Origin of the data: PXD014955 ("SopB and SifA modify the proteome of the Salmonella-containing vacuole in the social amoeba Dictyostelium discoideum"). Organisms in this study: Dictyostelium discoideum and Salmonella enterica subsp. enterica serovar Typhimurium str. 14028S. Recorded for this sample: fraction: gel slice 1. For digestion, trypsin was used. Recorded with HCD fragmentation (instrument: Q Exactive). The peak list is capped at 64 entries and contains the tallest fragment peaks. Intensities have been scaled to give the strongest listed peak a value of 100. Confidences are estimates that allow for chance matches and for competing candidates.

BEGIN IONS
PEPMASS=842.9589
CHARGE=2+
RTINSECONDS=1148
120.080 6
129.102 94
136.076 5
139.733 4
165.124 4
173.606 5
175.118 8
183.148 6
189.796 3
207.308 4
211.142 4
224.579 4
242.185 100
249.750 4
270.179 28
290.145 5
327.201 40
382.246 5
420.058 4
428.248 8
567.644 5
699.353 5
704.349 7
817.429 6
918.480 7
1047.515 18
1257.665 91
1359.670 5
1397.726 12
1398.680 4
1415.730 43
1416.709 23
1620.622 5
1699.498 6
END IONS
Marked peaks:
175.118 y1+
290.145 y2+
704.349 y6+
817.429 y7+
918.480 y8+
1047.515 y9+
1257.665 y11+
1415.730 y13+
270.179 b2+
327.201 b3+
428.248 b4+
1397.726 y13-H2O+
1398.680 y13-NH3+
699.353 y13-H2O++
129.102 a1+
242.185 a2+
183.148 int(PI-CO)
211.142 int(PI)
Potential peptides:
1) [+57.0215]-VLGTPIETIIATEDR (0.65)
Neutral mass: 1683.903 Da